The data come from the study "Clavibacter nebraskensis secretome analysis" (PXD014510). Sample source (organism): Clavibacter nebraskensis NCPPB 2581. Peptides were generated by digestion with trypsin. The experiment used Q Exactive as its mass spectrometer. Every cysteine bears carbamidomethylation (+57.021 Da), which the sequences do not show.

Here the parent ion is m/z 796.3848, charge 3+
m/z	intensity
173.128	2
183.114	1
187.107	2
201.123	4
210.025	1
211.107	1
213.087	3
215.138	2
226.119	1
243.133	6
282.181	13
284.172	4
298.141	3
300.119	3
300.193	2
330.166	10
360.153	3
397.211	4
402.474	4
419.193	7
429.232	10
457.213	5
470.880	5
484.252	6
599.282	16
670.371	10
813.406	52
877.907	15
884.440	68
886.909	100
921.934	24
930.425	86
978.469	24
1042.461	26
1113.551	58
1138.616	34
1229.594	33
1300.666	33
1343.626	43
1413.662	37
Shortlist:
* VSIEVSPDFANDTQATIDEAHK (confidence 0.99)
Calculated mass: 2386.1288 Da
Share of listed intensity explained: 66%
Taxon: Clavibacter nebraskensis
Residues the ladder does not order: V1-S2, P7-F9, A10-D12, T13-Q14, T16-I17, E19-A20, H21-K22
Marked peaks: 886.909 = y_16^2, 930.425 = y_17^2, 884.440 = y_8, 1113.551 = y_10, 813.406 = y_7, 1413.662 = y_13, 599.282 = y_5, 877.907 = y_16-18^2, 282.181 = b_3-18, 330.166 = int SIE, 429.232 = b_4, 243.133 = int IE, 484.252 = y_4, 201.123 = int SI, 284.172 = y_2, 360.153 = int PDF, 300.119 = int SPD, 213.087 = int PD, 300.193 = b_3, 187.107 = b_2, 173.128 = int SI-28, 215.138 = int TI, 183.114 = int SI-18